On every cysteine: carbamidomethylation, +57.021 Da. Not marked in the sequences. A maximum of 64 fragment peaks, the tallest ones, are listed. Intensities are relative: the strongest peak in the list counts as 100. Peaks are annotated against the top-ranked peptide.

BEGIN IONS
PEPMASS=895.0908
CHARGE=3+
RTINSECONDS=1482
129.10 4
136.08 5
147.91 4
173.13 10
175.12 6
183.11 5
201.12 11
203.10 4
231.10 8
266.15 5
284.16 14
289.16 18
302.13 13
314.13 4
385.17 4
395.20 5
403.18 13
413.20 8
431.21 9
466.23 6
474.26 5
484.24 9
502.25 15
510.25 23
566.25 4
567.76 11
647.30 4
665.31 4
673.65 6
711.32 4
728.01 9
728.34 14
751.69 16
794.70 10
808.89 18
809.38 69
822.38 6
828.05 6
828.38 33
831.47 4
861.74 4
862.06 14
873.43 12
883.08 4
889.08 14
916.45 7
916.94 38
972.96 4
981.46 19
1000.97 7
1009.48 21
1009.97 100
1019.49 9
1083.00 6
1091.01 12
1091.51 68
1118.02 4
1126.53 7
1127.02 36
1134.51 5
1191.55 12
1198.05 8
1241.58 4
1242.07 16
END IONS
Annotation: 175.12 y1, 289.16 y2, 395.20 y7++, 1019.49 y9, 510.25 y9++, 1134.51 y10, 567.76 y10++, 711.32 y13++, 809.38 y15++, 873.43 y16++, 916.94 y17++, 981.46 y18++, 1009.97 y19++, 1091.51 y20++, 1127.02 y21++, 1191.55 y22++, 794.70 y22+++, 1242.07 y23++, 828.38 y23+++, 862.06 y24+++, 201.12 b2, 431.21 b4, 502.25 b5, 665.31 b6, 1198.05 b23++, 1000.97 y19-H2O++, 1083.00 y20-NH3++, 1118.02 y21-H2O++, 183.11 b2-H2O, 284.16 b3-H2O, 413.20 b4-H2O, 484.24 b5-H2O, 647.30 b6-H2O, 173.13 a2, 474.26 a5, 889.08 p-H2O+++, 203.10 int. TT, 231.10 int. TE, 302.13 int. TEA, 403.18 int. TTEA, 136.08 immonium Y
Top candidate: VTTEAYGESKPVATN(deam)DTEAGRSENR (confidence 0.98)
Molecular formula: C109H175N33O46
Calculated monoisotopic mass: 2682.2369 Da
Matched intensity: 80%
Bond coverage: 16 of 24
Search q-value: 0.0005
Protein: Outer membrane peptidoglycan-binding protein (SMUL_2633, A0AA86ANZ5)
Position in protein: 304-328
Stretches of unproven order: P11-V12, A13-N15, T17-E18, A19-E23

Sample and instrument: The study's record names Sulfurospirillum multivorans and Sulfurospirillum cavolei NBRC 109482. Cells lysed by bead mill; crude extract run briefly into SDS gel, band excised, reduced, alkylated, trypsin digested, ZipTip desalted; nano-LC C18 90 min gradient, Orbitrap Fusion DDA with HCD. Recorded for this sample: material: cells; extract: crude extract, short SDS gel cleanup. The protein sample was treated with trypsin for digestion. The fragmentation method was HCD, and the measurements were made on Orbitrap Fusion.